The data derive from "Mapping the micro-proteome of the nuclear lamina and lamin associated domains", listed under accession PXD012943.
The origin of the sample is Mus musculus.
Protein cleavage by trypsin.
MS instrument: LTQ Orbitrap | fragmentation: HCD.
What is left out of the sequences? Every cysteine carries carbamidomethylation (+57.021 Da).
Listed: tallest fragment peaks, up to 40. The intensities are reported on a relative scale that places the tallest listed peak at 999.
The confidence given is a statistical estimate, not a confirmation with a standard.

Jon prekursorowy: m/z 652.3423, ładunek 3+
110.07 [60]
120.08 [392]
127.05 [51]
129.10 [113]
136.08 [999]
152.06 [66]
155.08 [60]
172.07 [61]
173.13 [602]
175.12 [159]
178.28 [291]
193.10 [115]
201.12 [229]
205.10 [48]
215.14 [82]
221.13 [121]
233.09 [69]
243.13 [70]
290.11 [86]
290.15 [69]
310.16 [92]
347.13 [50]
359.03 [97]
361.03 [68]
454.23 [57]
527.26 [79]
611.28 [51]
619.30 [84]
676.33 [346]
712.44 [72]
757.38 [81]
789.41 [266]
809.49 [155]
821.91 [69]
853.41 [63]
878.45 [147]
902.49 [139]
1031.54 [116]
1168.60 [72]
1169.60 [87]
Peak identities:
immonium H	110.07
a2	173.13
y1	175.12
b2	201.12
y2	290.15
y5++	310.16
b8-NH3++	454.23
b9++	527.26
y5	619.30
y6	676.33
y7	789.41
y8	902.49
y9	1031.54
y10	1168.60
y10 M+1	1169.60
Putative peptide: SLLEDKTHEILGSLEDR (99%)
Modifications: none
Elemental formula: C83H139N23O31
Theoretical neutral mass: 1954.0007 Da
Mass error: +2.2 ppm
Explained intensity: 41%
Bonds covered: 9 of 16
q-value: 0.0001
Protein: Nestin (Nes, Q6P5H2)
Location: 907-923
Species: Mus musculus
Neutral mass: 1954.005 Da
Residues whose order the peaks leave open: S1-L2, L3-T7, S13-E15